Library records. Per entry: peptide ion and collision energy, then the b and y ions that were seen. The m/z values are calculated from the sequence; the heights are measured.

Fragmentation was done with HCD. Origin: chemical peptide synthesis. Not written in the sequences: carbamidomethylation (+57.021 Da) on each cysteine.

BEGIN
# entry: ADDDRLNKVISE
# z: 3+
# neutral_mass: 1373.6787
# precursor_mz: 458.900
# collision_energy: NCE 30
moz:148.060 | ab:29 | assignment:y_1 / moz:187.071 | ab:35 | assignment:b_2 / moz:235.092 | ab:64 | assignment:y_2 / moz:302.098 | ab:2 | assignment:b_3 / moz:348.177 | ab:14 | assignment:y_3
moz:447.245 | ab:3 | assignment:y_4 / moz:479.788 | ab:9 | assignment:y_8++ / moz:514.262 | ab:6 | assignment:b_9++ / moz:537.301 | ab:37 | assignment:y_9++ / moz:570.804 | ab:5 | assignment:b_10++
moz:573.226 | ab:2 | assignment:b_5 / moz:575.340 | ab:10 | assignment:y_5 / moz:594.815 | ab:83 | assignment:y_10++ / moz:652.328 | ab:100 | assignment:y_11++ / moz:689.383 | ab:3 | assignment:y_6
moz:800.353 | ab:4 | assignment:b_7
END

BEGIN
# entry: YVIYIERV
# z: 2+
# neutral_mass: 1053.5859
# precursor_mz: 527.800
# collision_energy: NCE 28
moz:263.139 | ab:46 | assignment:b_2 / moz:274.187 | ab:3 | assignment:y_2 / moz:376.223 | ab:7 | assignment:b_3 / moz:396.734 | ab:4 | assignment:y_6++ / moz:403.230 | ab:6 | assignment:y_3
moz:516.314 | ab:25 | assignment:y_4 / moz:679.377 | ab:64 | assignment:y_5 / moz:792.461 | ab:100 | assignment:y_6 / moz:891.530 | ab:7 | assignment:y_7
END

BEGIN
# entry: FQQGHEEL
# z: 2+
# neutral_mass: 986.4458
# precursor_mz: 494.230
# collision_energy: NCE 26
moz:132.102 | ab:19 | assignment:y_1 / moz:261.145 | ab:3 | assignment:y_2 / moz:276.134 | ab:92 | assignment:b_2 / moz:364.162 | ab:8 | assignment:b_6++ / moz:390.187 | ab:3 | assignment:y_3
moz:404.193 | ab:8 | assignment:b_3 / moz:420.696 | ab:20 | assignment:y_7++ / moz:428.683 | ab:35 | assignment:b_7++ / moz:527.246 | ab:15 | assignment:y_4 / moz:584.267 | ab:35 | assignment:y_5
moz:598.273 | ab:8 | assignment:b_5 / moz:712.326 | ab:100 | assignment:y_6 / moz:727.316 | ab:11 | assignment:b_6 / moz:840.385 | ab:14 | assignment:y_7 / moz:856.358 | ab:21 | assignment:b_7
END

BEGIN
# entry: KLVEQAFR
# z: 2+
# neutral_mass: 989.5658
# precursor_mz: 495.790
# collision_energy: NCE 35
moz:175.119 | ab:12 | assignment:y_1 / moz:242.186 | ab:8 | assignment:b_2 / moz:322.187 | ab:3 | assignment:y_2 / moz:341.255 | ab:5 | assignment:b_3 / moz:393.224 | ab:7 | assignment:y_3
moz:521.283 | ab:22 | assignment:y_4 / moz:650.326 | ab:43 | assignment:y_5 / moz:749.394 | ab:100 | assignment:y_6 / moz:862.478 | ab:60 | assignment:y_7
END

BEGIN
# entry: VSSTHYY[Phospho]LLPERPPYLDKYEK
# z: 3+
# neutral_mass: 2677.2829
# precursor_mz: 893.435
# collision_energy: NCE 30
moz:147.113 | ab:54 | assignment:y_1 / moz:187.108 | ab:24 | assignment:b_2 / moz:276.155 | ab:38 | assignment:y_2 / moz:439.219 | ab:64 | assignment:y_3 / moz:512.246 | ab:46 | assignment:b_5
moz:567.314 | ab:53 | assignment:y_4 / moz:654.851 | ab:16 | assignment:y_10++ / moz:675.310 | ab:32 | assignment:b_6 / moz:763.856 | ab:23 | assignment:b_12++ / moz:767.899 | ab:100 | assignment:y_12++
moz:824.441 | ab:13 | assignment:y_13++ / moz:880.983 | ab:18 | assignment:y_14++ / moz:918.339 | ab:42 | assignment:b_7 / moz:1002.498 | ab:14 | assignment:y_15++ / moz:1031.423 | ab:48 | assignment:b_8
moz:1056.495 | ab:46 | assignment:b_17++ / moz:1084.029 | ab:45 | assignment:y_16++ / moz:1120.543 | ab:14 | assignment:b_18++ / moz:1144.507 | ab:70 | assignment:b_9 / moz:1152.594 | ab:30 | assignment:y_9
END

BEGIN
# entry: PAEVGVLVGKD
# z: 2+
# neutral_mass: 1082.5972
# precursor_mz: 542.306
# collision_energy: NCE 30
moz:134.045 | ab:29 | assignment:y_1 / moz:169.097 | ab:79 | assignment:b_2 / moz:262.140 | ab:23 | assignment:y_2 / moz:298.140 | ab:100 | assignment:b_3 / moz:319.161 | ab:73 | assignment:y_3
moz:397.208 | ab:42 | assignment:b_4 / moz:418.230 | ab:39 | assignment:y_4 / moz:454.230 | ab:20 | assignment:b_5 / moz:531.314 | ab:34 | assignment:y_5 / moz:553.298 | ab:37 | assignment:b_6
moz:630.382 | ab:8 | assignment:y_6 / moz:666.382 | ab:38 | assignment:b_7 / moz:687.404 | ab:65 | assignment:y_7 / moz:765.451 | ab:12 | assignment:b_8 / moz:786.472 | ab:34 | assignment:y_8
moz:822.472 | ab:6 | assignment:b_9 / moz:915.515 | ab:46 | assignment:y_9 / moz:986.552 | ab:41 | assignment:y_10
END

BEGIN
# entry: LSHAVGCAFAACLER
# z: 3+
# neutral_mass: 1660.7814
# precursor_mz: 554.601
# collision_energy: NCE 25
moz:175.119 | ab:7 | assignment:y_1 / moz:289.142 | ab:11 | assignment:y_4++ / moz:304.162 | ab:10 | assignment:y_2 / moz:324.660 | ab:12 | assignment:y_5++ / moz:338.182 | ab:2 | assignment:b_3
moz:360.179 | ab:11 | assignment:y_6++ / moz:363.174 | ab:8 | assignment:b_7++ / moz:398.692 | ab:23 | assignment:b_8++ / moz:409.219 | ab:3 | assignment:b_4 / moz:417.246 | ab:22 | assignment:y_3
moz:433.713 | ab:17 | assignment:y_7++ / moz:472.226 | ab:24 | assignment:b_9++ / moz:507.745 | ab:15 | assignment:b_10++ / moz:508.288 | ab:8 | assignment:b_5 / moz:543.263 | ab:4 | assignment:b_11++
moz:565.309 | ab:4 | assignment:b_6 / moz:577.276 | ab:52 | assignment:y_4 / moz:648.313 | ab:100 | assignment:y_5 / moz:719.350 | ab:99 | assignment:y_6 / moz:725.340 | ab:16 | assignment:b_7
moz:796.377 | ab:68 | assignment:b_8 / moz:866.419 | ab:28 | assignment:y_7 / moz:937.456 | ab:5 | assignment:y_8 / moz:943.445 | ab:17 | assignment:b_9 / moz:1014.483 | ab:8 | assignment:b_10
moz:1085.520 | ab:4 | assignment:b_11
END

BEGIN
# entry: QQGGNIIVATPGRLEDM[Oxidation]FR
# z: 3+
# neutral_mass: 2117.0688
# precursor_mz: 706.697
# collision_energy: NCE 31
moz:175.119 | ab:10 | assignment:y_1 / moz:257.124 | ab:10 | assignment:b_2 / moz:322.187 | ab:1 | assignment:y_2 / moz:469.223 | ab:17 | assignment:y_3 / moz:520.253 | ab:2 | assignment:y_8++
moz:568.779 | ab:16 | assignment:y_9++ / moz:584.250 | ab:2 | assignment:y_4 / moz:619.303 | ab:17 | assignment:y_10++ / moz:654.822 | ab:49 | assignment:y_11++ / moz:704.356 | ab:96 | assignment:y_12++
moz:760.898 | ab:100 | assignment:y_13++ / moz:817.440 | ab:29 | assignment:y_14++ / moz:874.462 | ab:9 | assignment:y_15++ / moz:902.972 | ab:8 | assignment:y_16++ / moz:931.483 | ab:63 | assignment:y_17++
moz:995.512 | ab:2 | assignment:y_18++
END

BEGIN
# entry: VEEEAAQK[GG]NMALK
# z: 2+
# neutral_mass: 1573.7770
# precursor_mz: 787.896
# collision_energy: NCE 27
moz:147.113 | ab:26 | assignment:y_1 / moz:229.118 | ab:50 | assignment:b_2 / moz:260.197 | ab:23 | assignment:y_2 / moz:331.234 | ab:23 | assignment:y_3 / moz:358.161 | ab:24 | assignment:b_3
moz:462.274 | ab:11 | assignment:y_4 / moz:487.203 | ab:22 | assignment:b_4 / moz:544.798 | ab:7 | assignment:y_9++ / moz:558.241 | ab:12 | assignment:b_5 / moz:576.317 | ab:31 | assignment:y_5
moz:609.319 | ab:14 | assignment:y_10++ / moz:629.278 | ab:15 | assignment:b_6 / moz:673.840 | ab:35 | assignment:y_11++ / moz:738.362 | ab:24 | assignment:y_12++ / moz:757.336 | ab:6 | assignment:b_7
moz:818.455 | ab:44 | assignment:y_6 / moz:946.514 | ab:60 | assignment:y_7 / moz:1017.551 | ab:100 | assignment:y_8 / moz:1088.588 | ab:72 | assignment:y_9 / moz:1217.631 | ab:36 | assignment:y_10
moz:1244.558 | ab:7 | assignment:b_10 / moz:1315.595 | ab:8 | assignment:b_11 / moz:1346.673 | ab:31 | assignment:y_11
END

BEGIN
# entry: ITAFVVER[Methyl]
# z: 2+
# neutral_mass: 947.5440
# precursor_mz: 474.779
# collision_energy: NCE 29
moz:189.135 | ab:9 | assignment:y_1 / moz:215.139 | ab:21 | assignment:b_2 / moz:286.176 | ab:2 | assignment:b_3 / moz:318.177 | ab:6 | assignment:y_2 / moz:332.195 | ab:3 | assignment:y_5++
moz:417.246 | ab:22 | assignment:y_3 / moz:418.237 | ab:2 | assignment:y_7++ / moz:433.245 | ab:2 | assignment:b_4 / moz:516.314 | ab:34 | assignment:y_4 / moz:663.382 | ab:45 | assignment:y_5
moz:734.420 | ab:100 | assignment:y_6 / moz:835.467 | ab:44 | assignment:y_7
END

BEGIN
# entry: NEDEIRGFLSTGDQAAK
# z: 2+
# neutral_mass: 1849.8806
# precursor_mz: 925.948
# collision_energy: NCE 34
moz:147.113 | ab:58 | assignment:y_1 / moz:218.150 | ab:59 | assignment:y_2 / moz:244.093 | ab:36 | assignment:b_2 / moz:289.187 | ab:33 | assignment:y_3 / moz:359.120 | ab:14 | assignment:b_3
moz:417.246 | ab:31 | assignment:y_4 / moz:488.162 | ab:21 | assignment:b_4 / moz:589.294 | ab:10 | assignment:y_6 / moz:601.246 | ab:14 | assignment:b_5 / moz:682.370 | ab:15 | assignment:y_13++
moz:690.342 | ab:10 | assignment:y_7 / moz:746.891 | ab:18 | assignment:y_14++ / moz:757.348 | ab:19 | assignment:b_6 / moz:777.374 | ab:23 | assignment:y_8 / moz:817.376 | ab:14 | assignment:b_15++
moz:961.437 | ab:21 | assignment:b_8 / moz:1074.521 | ab:44 | assignment:b_9 / moz:1094.548 | ab:18 | assignment:y_11 / moz:1161.553 | ab:27 | assignment:b_10 / moz:1262.601 | ab:14 | assignment:b_11
moz:1319.623 | ab:13 | assignment:b_12 / moz:1434.650 | ab:100 | assignment:b_13 / moz:1562.708 | ab:17 | assignment:b_14 / moz:1633.745 | ab:17 | assignment:b_15 / moz:1704.782 | ab:10 | assignment:b_16
END

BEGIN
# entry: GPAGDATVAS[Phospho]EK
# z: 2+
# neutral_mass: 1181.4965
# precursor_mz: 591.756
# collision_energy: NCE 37
moz:147.113 | ab:18 | assignment:y_1 / moz:155.081 | ab:100 | assignment:b_2 / moz:226.119 | ab:38 | assignment:b_3 / moz:276.155 | ab:6 | assignment:y_2 / moz:283.140 | ab:9 | assignment:b_4
moz:398.167 | ab:16 | assignment:b_5 / moz:570.252 | ab:2 | assignment:b_7 / moz:714.307 | ab:4 | assignment:y_6 / moz:785.344 | ab:7 | assignment:y_7 / moz:957.392 | ab:7 | assignment:y_9
moz:1028.430 | ab:3 | assignment:y_10
END